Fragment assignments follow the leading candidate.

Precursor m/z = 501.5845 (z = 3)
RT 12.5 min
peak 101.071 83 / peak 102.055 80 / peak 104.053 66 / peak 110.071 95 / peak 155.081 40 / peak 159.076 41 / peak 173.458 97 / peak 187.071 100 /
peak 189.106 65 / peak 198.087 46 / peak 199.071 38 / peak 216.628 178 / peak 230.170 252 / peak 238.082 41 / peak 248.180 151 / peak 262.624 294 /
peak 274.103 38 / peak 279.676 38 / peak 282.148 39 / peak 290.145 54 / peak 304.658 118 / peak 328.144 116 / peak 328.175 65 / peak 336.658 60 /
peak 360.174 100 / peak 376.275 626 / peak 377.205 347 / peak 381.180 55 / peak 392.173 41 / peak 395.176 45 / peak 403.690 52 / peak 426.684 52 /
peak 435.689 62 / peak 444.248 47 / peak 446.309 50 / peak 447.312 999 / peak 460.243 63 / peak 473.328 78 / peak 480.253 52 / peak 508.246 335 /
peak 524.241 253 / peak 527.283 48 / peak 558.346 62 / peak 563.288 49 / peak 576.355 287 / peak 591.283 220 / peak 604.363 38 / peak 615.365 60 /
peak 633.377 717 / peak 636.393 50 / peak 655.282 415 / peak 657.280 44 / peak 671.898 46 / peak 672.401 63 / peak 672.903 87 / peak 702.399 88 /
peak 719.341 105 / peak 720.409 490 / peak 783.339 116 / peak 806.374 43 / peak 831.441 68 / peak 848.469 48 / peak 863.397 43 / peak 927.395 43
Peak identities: y1+ 376.275, y2+ 447.312, y3+ 576.355, y4+ 633.377, y5+ 720.409, y6+ 848.469, b1+ 377.205, b2+ 524.241, b3+ 655.282, b4+ 783.339, b6+ 927.395, y3-H2O+ 558.346, y3-H2O++ 279.676, y4-H2O+ 615.365, y5-H2O+ 702.399, y6-NH3+ 831.441, b2-CH4SO+ 460.243, b3-CH4SO+ 591.283, b4-CH4SO+ 719.341, b5-CH4SO+ 806.374, b6-CH4SO+ 863.397, precursor-CH4SO+++ 480.253, internal GE-CO 159.076, internal GE 187.071, internal SGE 274.103, imm. Q 101.071, imm. E 102.055, imm. M 104.053, tag ion 230.170
Candidates, best first:
  (tmt)-M(ox)M(ox)MQSGEAK(tmt): 0.85
  (tmt)-M(ox)MM(ox)QSGEAK(tmt): 0.15
Modified residues: a TMT 6/10/11-plex tag on the N-terminus, oxidation on M1, oxidation on M2 and a TMT 6/10/11-plex tag on K9; Calculated mass: 1501.7345 Da; Precursor error: -1.8 ppm; Explained intensity: 67%; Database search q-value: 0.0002; Protein: ADP/ATP translocase 4 (SLC25A31, Q9H0C2); Taxon: Homo sapiens; Residues whose order the peaks leave open: none

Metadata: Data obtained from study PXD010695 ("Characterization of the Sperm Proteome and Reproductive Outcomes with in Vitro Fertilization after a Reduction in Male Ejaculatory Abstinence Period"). Species of origin: Homo sapiens. Recorded for this sample: material: sperm from semen; clinical group: normal. Enzymatic digestion was performed using trypsin. The fragmentation method was HCD, and the measurements were made on Orbitrap Fusion.